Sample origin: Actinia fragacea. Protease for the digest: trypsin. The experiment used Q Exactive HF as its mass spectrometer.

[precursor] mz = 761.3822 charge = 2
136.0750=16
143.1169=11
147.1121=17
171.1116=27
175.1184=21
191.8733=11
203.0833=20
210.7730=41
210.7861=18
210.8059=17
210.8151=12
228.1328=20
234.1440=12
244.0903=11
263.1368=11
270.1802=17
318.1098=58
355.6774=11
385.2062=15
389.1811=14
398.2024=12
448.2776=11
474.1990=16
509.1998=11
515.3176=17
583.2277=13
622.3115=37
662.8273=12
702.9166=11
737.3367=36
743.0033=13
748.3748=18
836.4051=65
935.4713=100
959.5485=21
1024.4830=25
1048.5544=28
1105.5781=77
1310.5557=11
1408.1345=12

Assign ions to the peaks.
175.1184  y1
622.3115  y6
737.3367  y7
836.4051  y8
935.4713  y9
1048.5544  y10
1105.5781  y11
203.0833  b2
318.1098  b3
474.1990  b5
143.1169  int. GI-CO
171.1116  int. GI
270.1802  int. VGI
385.2062  int. DVGI

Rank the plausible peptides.
1. AMDVGIVVDSSSSVR 0.99

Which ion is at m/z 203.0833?
What appears at m/z 203.0833 is b2, namely the first 2 residues (AM), charge 1+.